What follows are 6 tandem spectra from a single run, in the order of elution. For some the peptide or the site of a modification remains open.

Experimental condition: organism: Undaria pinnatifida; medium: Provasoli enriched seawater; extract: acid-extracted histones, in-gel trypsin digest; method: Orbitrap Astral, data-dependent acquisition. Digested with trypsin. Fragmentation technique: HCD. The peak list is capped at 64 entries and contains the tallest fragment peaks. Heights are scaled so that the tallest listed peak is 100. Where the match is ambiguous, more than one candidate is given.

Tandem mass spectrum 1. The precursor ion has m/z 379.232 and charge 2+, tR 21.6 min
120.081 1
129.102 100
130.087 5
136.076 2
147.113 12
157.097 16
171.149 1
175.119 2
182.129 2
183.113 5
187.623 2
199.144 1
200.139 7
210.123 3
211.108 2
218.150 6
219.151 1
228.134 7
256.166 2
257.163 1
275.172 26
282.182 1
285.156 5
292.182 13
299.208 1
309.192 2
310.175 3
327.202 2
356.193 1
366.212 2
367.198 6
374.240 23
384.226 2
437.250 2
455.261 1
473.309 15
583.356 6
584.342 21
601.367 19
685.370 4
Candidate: [Formyl]-KAVGGLGK, 0.90
Fragment matches: a1 129.102 | y1-NH3 130.087 | y1 147.113 | b1 157.097 | y4++ 187.623 | a2 200.139 | b2-H2O 210.123 | b2-NH3 211.108 | b2 228.134 | internal-AVGG 285.156 | a3 299.208 | b3-H2O 309.192 | b3-NH3 310.175 | b3 327.202 | b4-H2O 366.212 | b4-NH3 367.198 | y4 374.240 | b4 384.226 | y7-NH3 584.342 | y7 601.367

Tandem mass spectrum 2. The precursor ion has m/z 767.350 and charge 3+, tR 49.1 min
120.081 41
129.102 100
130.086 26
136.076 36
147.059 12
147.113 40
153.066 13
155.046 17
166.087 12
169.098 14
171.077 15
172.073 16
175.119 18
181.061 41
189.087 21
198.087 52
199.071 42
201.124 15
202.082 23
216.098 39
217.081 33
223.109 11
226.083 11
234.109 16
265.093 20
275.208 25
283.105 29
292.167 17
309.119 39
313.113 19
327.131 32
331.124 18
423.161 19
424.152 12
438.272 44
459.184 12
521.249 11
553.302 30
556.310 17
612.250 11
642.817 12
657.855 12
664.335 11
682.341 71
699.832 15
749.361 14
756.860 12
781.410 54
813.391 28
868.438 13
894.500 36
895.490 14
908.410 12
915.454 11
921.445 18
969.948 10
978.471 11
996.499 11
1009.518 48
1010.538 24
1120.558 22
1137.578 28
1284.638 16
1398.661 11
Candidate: [Formyl]-TSQNSELNNM[Oxidation]QDLVEDYKK, 0.80
Fragment matches: y1-H2O 129.102 | y1-NH3 130.086 | Y immonium 136.076 | y1 147.113 | a2 189.087 | internal-SQ-H2O 198.087 | b2-H2O 199.071 | internal-NS 202.082 | internal-SQ 216.098 | b2 217.081 | y2 275.208 | internal-YK 292.167 | internal-NSE-H2O 313.113 | b3-H2O 327.131 | internal-NSE 331.124 | y3 438.272 | b4 459.184 | y4 553.302 | y10++ 642.817 | y5-H2O 664.335 | y5 682.341 | y11++ 699.832 | y12++ 756.860 | y6 781.410 | y13++ 813.391 | y7 894.500 | y15++ 921.445 | y16-NH3++ 969.948 | y16++ 978.471 | y8 1009.518 | y9-NH3 1120.558 | y9 1137.578 | y10 1284.638 | y11 1398.661

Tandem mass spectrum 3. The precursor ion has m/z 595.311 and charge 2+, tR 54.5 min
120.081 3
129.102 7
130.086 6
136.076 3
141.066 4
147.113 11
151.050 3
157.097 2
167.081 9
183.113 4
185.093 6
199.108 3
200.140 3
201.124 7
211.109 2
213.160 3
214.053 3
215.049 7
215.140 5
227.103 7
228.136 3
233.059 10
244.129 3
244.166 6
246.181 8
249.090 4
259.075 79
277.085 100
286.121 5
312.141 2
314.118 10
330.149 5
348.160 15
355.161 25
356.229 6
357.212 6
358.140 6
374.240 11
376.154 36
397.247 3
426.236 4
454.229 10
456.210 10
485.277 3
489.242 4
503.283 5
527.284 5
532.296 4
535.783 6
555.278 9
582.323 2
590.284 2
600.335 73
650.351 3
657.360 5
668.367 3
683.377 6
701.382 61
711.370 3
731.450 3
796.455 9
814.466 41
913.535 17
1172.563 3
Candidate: [Formyl]-TM[Oxidation]VLTPEQVK, 0.90
Fragment matches: y1-H2O 129.102 | y1-NH3 130.086 | y1 147.113 | internal-TP 199.108 | internal-QV-CO 200.140 | internal-VL 213.160 | internal-LT 215.140 | internal-PE 227.103 | internal-QV 228.136 | y2 246.181 | a2 249.090 | b2-H2O 259.075 | b2 277.085 | a3 348.160 | internal-PEQ 355.161 | y3-H2O 356.229 | y3-NH3 357.212 | b3-H2O 358.140 | y3 374.240 | b3 376.154 | internal-PEQV 454.229 | internal-TPEQ 456.210 | y4-H2O 485.277 | b4 489.242 | y4 503.283 | y5-H2O 582.323 | b5 590.284 | y5 600.335 | y6-H2O 683.377 | y6 701.382 | y7-H2O 796.455 | y7 814.466 | y8 913.535

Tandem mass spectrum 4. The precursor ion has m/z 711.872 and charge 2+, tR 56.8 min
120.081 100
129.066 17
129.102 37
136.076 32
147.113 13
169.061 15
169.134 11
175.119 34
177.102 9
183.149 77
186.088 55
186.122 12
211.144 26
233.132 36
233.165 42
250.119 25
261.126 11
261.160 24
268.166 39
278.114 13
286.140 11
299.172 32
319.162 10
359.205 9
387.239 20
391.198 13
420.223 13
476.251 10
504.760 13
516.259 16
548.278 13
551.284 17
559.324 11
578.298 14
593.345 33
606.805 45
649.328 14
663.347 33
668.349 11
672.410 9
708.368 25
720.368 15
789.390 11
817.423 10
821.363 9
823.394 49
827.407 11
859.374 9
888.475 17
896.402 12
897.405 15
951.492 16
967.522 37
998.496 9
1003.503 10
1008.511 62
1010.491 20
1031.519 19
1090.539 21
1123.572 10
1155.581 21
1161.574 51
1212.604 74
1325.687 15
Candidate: FLASDSEITVSPR isolated at M+1, 0.99
Fragment matches: F immonium 120.081 | y1 175.119 | a2 233.165 | b2 261.160 | y3 359.205 | y5 559.324 | y6 672.410 | y8 888.475 | y9 1003.503 | y10 1090.539 | y11 1161.574

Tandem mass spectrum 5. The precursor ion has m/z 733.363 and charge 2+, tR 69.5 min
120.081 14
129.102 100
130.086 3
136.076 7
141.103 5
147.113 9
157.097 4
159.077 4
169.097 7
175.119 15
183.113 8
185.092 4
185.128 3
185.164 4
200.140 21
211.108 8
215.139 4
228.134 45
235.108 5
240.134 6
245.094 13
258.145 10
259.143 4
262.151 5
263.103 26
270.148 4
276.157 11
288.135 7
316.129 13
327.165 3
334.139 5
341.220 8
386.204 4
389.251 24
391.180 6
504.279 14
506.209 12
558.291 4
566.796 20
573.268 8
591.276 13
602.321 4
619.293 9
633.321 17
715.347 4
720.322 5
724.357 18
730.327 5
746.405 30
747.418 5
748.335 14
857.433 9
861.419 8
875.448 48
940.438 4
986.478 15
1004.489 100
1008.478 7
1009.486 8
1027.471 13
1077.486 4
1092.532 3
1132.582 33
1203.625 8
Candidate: [Formyl]-FSAKEELEDLTR, 0.80 / FS[Formyl]AKEELEDLTR, 0.10
Same sequence; the site is what is uncertain.
Fragment matches, taking the likeliest candidate: F immonium 120.081 | internal-SA 159.077 | y1 175.119 | internal-AK 200.140 | internal-LT 215.139 | a2 235.108 | internal-KE-H2O 240.134 | b2-H2O 245.094 | internal-KE 258.145 | y2-NH3 259.143 | b2 263.103 | b3-H2O 316.129 | b3 334.139 | y3 389.251 | y4 504.279 | y9++ 566.796 | b5-H2O 573.268 | b5 591.276 | y10++ 602.321 | y5 633.321 | b6 720.322 | p-H2O++ 724.357 | y6 746.405 | y7-H2O 857.433 | y7 875.448 | y8-H2O 986.478 | y8 1004.489 | b9 1077.486 | y9 1132.582 | y10 1203.625

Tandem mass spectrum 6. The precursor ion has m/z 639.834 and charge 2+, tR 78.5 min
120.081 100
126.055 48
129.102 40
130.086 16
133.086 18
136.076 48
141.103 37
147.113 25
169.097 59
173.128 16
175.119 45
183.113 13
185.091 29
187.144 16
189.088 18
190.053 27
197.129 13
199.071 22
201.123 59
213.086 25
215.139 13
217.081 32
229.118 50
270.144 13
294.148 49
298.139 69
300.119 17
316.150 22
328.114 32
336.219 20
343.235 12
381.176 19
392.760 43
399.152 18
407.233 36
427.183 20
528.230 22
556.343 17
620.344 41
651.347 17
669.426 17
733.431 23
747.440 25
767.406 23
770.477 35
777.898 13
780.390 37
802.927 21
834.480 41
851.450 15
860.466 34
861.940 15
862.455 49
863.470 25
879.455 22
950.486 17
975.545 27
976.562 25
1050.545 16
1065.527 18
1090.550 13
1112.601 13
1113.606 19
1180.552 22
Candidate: [Formyl]-SISETINVLM[Oxidation]K, 0.75 / S[Formyl]ISETINVLM[Oxidation]K, 0.10
Same sequence; the site is what is uncertain.
Fragment matches, taking the likeliest candidate: y1-H2O 129.102 | y1-NH3 130.086 | y1 147.113 | a2 201.123 | b2 229.118 | y2 294.148 | b3-H2O 298.139 | b3 316.150 | y3-CH4SO 343.235 | y3 407.233 | b4-H2O 427.183 | b5-H2O 528.230 | y5-CH4SO 556.343 | y5 620.344 | y6-CH4SO 669.426 | y6 733.431 | y7-CH4SO 770.477 | y7 834.480 | y9 1050.545